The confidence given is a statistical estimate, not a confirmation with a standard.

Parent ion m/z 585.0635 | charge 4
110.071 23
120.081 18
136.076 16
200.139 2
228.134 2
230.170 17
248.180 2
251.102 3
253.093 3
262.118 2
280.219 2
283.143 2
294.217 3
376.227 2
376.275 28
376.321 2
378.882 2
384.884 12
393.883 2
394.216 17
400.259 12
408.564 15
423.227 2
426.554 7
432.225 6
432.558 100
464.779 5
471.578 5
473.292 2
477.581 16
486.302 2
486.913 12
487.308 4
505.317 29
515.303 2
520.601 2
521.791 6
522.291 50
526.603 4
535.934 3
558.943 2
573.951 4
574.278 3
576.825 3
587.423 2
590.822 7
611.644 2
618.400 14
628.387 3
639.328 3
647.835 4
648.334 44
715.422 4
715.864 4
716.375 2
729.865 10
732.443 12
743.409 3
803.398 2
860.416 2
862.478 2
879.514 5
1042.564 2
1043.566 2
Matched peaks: b7^3 (432.558), b5^2 (522.291), b7^2 (648.334), y2 (505.317), y1 (376.275), immonium H (110.071), immonium F (120.081), intact tag (230.170), b6^3 (394.216), immonium Y (136.076), y3 (618.400), b3^2 (400.259), y4 (732.443), b8^3 (486.913), b8^2 (729.865), b6^2 (590.822), y8^3 (432.225), y6^2 (521.791), y5 (879.514), b4^2 (464.779), b10^3 (573.951), y2-H2O (487.308), y8^2 (647.835), y4-NH3 (715.422), b7-H2O^2 (639.328), b1^2 (294.217), b9^3 (535.934), internal DH (253.093), internal NL-CO (200.139), b1 (587.423), b5 (1043.566), y6 (1042.564), b10^2 (860.416), y5-NH3 (862.478), b9^2 (803.398), b11^3 (611.644), internal FN (262.118), internal NL (228.134)
Matches:
  [TMT6plex]-K[TMT6plex]PDEDHDYFNLEK[TMT6plex]: firm, 99%
Elemental formula: C97[13C]12H164N21[15N]3O32 | Theoretical neutral mass: 2336.2257 Da

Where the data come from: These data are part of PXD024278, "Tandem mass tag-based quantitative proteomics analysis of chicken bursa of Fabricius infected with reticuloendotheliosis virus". Sampled organism(s): Gallus gallus. Sample details: strain: specific-pathogen-free chicken; material: bursa of Fabricius; fraction: 8. Digestion was done with trypsin. MS instrument: Q Exactive Plus | fragmentation: HCD.